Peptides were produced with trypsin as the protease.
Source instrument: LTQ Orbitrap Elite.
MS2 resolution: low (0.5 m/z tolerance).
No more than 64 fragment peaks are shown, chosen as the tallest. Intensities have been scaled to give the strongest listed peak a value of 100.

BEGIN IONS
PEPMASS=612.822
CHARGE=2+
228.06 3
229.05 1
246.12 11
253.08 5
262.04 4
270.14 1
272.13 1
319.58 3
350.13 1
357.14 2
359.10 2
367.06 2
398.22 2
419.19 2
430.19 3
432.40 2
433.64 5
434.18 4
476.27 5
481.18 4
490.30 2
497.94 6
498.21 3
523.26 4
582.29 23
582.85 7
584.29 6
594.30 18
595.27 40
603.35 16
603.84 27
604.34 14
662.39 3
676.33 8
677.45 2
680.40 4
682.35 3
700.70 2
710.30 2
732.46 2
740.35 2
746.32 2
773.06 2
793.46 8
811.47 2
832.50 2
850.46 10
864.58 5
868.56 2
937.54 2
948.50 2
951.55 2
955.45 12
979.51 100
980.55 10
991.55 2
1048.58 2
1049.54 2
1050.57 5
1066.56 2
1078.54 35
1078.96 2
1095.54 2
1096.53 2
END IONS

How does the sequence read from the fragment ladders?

The precursor ion at m/z 612.822 carries charge 2+, so its neutral mass is 1223.629 Da.

From the C-terminus, the y series, with water plus one proton (19.018) as its origin:
y2 246.12: +227.10 = a mass that would fit A + R, or K/Q + V, or L/I + N
y ion 595.27: +349.15 = a mass that would fit W + Y
y ion 682.35: +87.08 = S
y ion 868.56: +186.21 = W
y ion 955.45: +86.89 = S
Between the last y ion and the whole peptide (MH+): 269.19 = a mass that would fit L/I + R

b-ion ladder, read starting at the N-terminus, from a single proton (1.007):
b ion 793.46: +792.45 = a gap of unknown composition
b ion 850.46: +57.00 = G
b ion 979.51: +129.05 = E
b ion 1078.54: +99.03 = V
How far from the last b ion to MH+ minus water? 128.09 = K/Q

b 793.46 plus y 595.27 differs from the neutral mass plus two protons by 163.09 = Y

So far the sequence reads [269.19]SWSYGEV(K/Q), with masses in place of the unread parts.

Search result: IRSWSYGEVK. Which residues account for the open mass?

269.19 = IR (calculated 269.185)
The whole peptide comes to 1223.630 Da, against 1223.629 measured.

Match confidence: 0.99
Fragment matches: b_8 (979.51); y_5 (595.27); b_9 (1078.54); prec-H2O^2 (603.84); y_8 (955.45); y_2 (246.12); b_8 M+1 (980.55); b_7 (850.46); b_6 (793.46); a_9 (1050.57); b_2-NH3 (253.08); y_6 (682.35); a_8 (951.55); y_7 (868.56)